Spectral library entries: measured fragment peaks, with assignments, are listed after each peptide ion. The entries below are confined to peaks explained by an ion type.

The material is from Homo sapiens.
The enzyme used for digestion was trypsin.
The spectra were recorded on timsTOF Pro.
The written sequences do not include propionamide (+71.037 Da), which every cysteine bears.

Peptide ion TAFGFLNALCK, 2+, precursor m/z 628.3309
321.164 49 y2
377.184 21 b4
440.246 15 y7^2
533.781 21 y9-NH3^2
619.327 57 y5
732.411 94 y6
879.471 32 y7
936.496 100 y8
1083.560 37 y9
1154.584 13 y10
Reliability: 0.99

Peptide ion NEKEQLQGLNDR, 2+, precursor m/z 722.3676
244.090 10 b2
355.161 16 b3-NH3
404.188 16 y3
483.218 15 b4-H2O
501.235 43 b4
574.293 61 y5
600.820 83 y10^2
629.288 46 b5
665.340 30 y11^2
685.333 16 y6-NH3
702.354 100 y6
713.356 10 p-H2O^2
713.853 98 p-NH3^2
742.375 9 b6
815.438 71 y7
943.495 83 y8
1072.538 89 y9
Reliability: 0.99